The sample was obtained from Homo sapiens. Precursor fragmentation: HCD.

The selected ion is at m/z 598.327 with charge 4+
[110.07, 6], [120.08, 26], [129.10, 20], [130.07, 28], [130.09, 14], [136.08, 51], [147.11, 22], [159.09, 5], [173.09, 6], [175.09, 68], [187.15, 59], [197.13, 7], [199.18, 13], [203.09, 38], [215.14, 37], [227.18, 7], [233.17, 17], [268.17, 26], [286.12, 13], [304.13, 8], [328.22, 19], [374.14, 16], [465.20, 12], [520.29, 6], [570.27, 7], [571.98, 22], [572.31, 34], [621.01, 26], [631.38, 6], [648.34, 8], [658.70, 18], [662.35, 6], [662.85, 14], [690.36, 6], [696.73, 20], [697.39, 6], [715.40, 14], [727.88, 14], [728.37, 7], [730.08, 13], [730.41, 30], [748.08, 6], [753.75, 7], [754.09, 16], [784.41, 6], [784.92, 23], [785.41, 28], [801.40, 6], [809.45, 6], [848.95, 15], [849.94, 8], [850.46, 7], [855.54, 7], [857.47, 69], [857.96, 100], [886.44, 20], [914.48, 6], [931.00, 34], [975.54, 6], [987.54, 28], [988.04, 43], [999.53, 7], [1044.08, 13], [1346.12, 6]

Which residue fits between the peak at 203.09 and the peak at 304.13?
Delta = 101.04; match: threonine (T) (residue mass 101.05).

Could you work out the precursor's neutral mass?
2389.279 Da, which is the difference m/z − 1.00728 multiplied by 4.

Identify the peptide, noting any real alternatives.
MATLLFPGREFKITHQEMIK [99%]

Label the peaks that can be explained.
{"110.07": "imm H", "120.08": "imm F", "129.10": "y1-H2O", "130.09": "y1-NH3", "147.11": "y1", "173.09": "internal-AT", "175.09": "a2", "187.15": "internal-TL-CO", "197.13": "internal-TL-H2O", "199.18": "internal-LL-CO", "203.09": "b2", "215.14": "internal-TL", "227.18": "internal-LL", "286.12": "b3-H2O", "304.13": "b3", "328.22": "internal-TLL", "520.29": "y4", "571.98": "y14^3", "572.31": "y14^3 13C", "621.01": "y15^3", "648.34": "y5", "658.70": "y16^3", "715.40": "internal-PGREFK", "730.08": "y18^3", "730.41": "y18^3 13C", "753.75": "y19^3", "754.09": "y19^3 13C", "785.41": "y6", "848.95": "y14-NH3^2", "857.47": "y14^2", "857.96": "y14^2 13C", "886.44": "y7", "931.00": "y15^2", "987.54": "b9", "999.53": "y8", "1044.08": "y17^2"}